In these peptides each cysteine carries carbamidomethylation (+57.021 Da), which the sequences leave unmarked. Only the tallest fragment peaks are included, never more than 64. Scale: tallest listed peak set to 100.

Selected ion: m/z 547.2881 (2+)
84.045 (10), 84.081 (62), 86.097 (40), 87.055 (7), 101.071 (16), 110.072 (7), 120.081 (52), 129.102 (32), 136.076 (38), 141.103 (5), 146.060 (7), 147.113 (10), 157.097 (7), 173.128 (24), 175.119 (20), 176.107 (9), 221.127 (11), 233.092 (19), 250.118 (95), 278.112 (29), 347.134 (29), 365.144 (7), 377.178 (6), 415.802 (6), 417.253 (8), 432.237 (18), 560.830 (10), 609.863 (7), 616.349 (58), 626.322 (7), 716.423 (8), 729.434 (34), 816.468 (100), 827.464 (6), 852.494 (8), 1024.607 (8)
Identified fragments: 175.119 [y(1) +R], 417.253 [y(2) +K(+114.04)], 616.349 [y(4) +AQ], 729.434 [y(5) +I], 816.468 [y(6) +S], 278.112 [b(2) +NY], 365.144 [b(3) +S], 347.134 [b(3)-H2O], 87.055 [a(1)], 250.118 [a(2)], 84.045 [imm Q-NH3], 86.097 [imm L/I], 101.071 [imm Q], 136.076 [imm Y]
Best candidate: NYSIAQK(+114.04)R
Conf.: highly likely
Modified residues: a diglycine remnant of ubiquitin on K7 | Molecular formula: C46H76N16O15 | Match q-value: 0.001 | Taxon: Mus musculus

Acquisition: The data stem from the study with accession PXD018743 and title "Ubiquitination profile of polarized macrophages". The biological material was derived from Mus musculus. The study profiles protein ubiquitination in mouse macrophages polarized by different stimuli. Macrophages treated with PBS (control), LPS (pro-inflammatory) or IL-4 (alternative stimulation) were subjected to ubiquitin-remnant (K-ε-GG) peptide enrichment and label-free LC-MS/MS, one run per condition. The proteins underwent trypsin digestion. The instrument was Q Exactive, and the fragmentation method was HCD.